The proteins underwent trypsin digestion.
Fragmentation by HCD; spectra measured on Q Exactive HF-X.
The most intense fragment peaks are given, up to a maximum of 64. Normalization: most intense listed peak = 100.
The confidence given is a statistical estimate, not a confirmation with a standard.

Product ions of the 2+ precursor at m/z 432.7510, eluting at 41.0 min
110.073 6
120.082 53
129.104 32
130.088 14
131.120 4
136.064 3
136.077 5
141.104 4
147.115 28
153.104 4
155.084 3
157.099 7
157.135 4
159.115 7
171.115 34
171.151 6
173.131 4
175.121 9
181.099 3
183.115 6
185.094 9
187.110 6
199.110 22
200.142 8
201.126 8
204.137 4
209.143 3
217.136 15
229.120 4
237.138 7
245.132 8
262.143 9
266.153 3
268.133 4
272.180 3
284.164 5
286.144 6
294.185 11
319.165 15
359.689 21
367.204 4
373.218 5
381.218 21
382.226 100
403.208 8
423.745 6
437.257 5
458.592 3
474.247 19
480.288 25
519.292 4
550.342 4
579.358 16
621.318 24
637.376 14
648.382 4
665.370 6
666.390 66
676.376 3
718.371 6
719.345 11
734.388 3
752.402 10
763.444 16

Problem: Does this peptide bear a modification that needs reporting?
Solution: No reportable modification.

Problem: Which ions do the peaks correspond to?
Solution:
y1 +K: 147.115
y2 +F: 294.185
y3 +S: 381.218
y4 +V: 480.288
y5 +V: 579.358
y6 +S: 666.390
y7 +P: 763.444
y7++: 382.226
b2 +TP: 199.110
b3 +S: 286.144
y1-H2O: 129.104
y1-NH3: 130.088
y6-H2O: 648.382
y7-H2O++: 373.218
b2-H2O: 181.099
b3-H2O: 268.133
b4-H2O: 367.204
a2: 171.115
p-H2O++: 423.745
int. PS-CO: 157.099
int. SV-CO: 159.115
int. PS: 185.094
int. SV: 187.110
int. PSV-H2O: 266.153
int. PSV: 284.164
F immonium: 120.082

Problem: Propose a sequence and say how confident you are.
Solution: TPSVVSFK 99%

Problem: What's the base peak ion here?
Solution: The peak at m/z 382.226 is y7++: the last 7 residues (PSVVSFK), charge 2+.

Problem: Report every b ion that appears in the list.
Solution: b2 and b3.

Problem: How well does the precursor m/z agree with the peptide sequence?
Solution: Taking 432.7449 as the calculated m/z, the error equals +14.1 ppm.